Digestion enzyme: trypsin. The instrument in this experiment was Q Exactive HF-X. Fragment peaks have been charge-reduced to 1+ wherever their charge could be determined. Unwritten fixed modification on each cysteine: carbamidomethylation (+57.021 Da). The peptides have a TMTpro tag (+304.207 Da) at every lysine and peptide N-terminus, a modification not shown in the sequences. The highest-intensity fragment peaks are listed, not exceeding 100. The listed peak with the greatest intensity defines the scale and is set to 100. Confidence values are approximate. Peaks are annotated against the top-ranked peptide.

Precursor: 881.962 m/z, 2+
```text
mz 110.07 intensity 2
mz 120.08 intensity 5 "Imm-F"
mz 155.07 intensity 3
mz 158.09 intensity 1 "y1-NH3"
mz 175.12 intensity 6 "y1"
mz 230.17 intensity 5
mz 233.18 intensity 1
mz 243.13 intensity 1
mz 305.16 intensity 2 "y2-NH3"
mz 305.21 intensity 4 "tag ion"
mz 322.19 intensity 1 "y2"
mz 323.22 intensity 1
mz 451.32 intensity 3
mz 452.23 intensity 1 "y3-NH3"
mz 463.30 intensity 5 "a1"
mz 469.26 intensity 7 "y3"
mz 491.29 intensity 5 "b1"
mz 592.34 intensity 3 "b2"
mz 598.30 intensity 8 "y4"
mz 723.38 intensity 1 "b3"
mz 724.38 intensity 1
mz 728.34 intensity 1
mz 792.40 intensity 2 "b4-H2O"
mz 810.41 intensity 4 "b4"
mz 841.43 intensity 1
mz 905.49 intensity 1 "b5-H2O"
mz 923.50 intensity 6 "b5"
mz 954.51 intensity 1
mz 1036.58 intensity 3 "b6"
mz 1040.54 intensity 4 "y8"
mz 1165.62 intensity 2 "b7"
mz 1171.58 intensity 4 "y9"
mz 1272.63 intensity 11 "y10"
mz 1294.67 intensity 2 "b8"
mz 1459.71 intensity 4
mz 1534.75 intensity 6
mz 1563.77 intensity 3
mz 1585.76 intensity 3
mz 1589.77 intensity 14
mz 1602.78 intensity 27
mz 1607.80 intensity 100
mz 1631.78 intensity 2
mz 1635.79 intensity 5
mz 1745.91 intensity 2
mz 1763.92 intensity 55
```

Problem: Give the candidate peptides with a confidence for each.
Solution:
* WTMSLLEEFFR, probability 99%

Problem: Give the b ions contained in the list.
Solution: b1, b2, b3, b4, b5, b6, b7 and b8.

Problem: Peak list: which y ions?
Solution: y1, y2, y3, y4, y8, y9 and y10.